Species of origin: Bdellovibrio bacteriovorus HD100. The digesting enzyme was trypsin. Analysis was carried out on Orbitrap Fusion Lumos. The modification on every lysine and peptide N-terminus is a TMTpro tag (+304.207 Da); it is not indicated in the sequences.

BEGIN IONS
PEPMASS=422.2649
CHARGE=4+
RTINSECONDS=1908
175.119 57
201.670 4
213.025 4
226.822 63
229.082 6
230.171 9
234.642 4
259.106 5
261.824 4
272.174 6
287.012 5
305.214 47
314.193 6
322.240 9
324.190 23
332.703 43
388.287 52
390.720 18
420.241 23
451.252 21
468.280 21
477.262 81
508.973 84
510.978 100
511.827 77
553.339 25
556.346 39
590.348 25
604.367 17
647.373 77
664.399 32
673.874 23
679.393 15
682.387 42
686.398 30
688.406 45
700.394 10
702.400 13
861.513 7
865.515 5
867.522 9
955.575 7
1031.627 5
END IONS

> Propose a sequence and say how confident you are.
DGLKPVHRR - 0.99

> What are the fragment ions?
y1 +R = 175.12; y3 +HR = 468.28; y3^2+ = 234.64; y5 +PV = 664.40; y5^2+ = 332.70; b1 +D = 420.24; b2 +G = 477.26; b3 +L = 590.35; b4^2+ +K = 511.83; y2-NH3 = 314.19; y3-NH3 = 451.25; y5-NH3 = 647.37; y5-NH3^2+ = 324.19; intact tag = 305.21

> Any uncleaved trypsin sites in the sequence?
1, C-terminal to R8.